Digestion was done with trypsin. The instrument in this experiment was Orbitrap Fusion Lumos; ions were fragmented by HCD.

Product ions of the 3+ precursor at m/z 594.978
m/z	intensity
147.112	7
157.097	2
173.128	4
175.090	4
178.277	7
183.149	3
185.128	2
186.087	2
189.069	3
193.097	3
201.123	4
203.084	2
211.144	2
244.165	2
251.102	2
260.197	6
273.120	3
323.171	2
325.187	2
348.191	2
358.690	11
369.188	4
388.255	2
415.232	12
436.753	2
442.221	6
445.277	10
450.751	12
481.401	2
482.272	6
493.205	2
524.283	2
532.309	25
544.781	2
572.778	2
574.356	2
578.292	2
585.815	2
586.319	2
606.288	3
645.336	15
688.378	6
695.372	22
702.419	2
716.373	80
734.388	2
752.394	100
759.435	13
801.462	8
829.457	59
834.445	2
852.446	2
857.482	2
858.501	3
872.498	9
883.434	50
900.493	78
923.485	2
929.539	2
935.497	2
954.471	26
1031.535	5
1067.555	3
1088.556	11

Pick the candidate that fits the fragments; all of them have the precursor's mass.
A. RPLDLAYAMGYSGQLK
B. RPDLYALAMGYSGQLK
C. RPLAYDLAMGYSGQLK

Answer B: RPDLYALAMGYSGQLK.

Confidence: high
Fragment ions: 752.394 (y7+); 716.373 (b6+); 900.493 (b8+); 829.457 (b7+); 883.434 (y8+); 954.471 (y9+); 532.309 (y5+); 695.372 (y6+); 645.336 (b5+); 415.232 (b7++); 450.751 (b8++); 358.690 (b6++); 1088.556 (b10+); 445.277 (y4+); 872.498 (a8+); 801.462 (a7+); 147.112 (y1+); 482.272 (b4+); 260.197 (y2+); 442.221 (y8++); 688.378 (a6+); 1031.535 (b9+); 175.090 (AM-CO internal); 369.188 (b3+); 1067.555 (y10+); 273.120 (SGQ internal); 189.069 (MG internal); 734.388 (y7-H2O+); 348.191 (y6++); 251.102 (YS internal); 185.128 (AL internal); 186.087 (GQ internal); 388.255 (y3+); 203.084 (AM internal); 544.781 (b10++); 323.171 (b5++)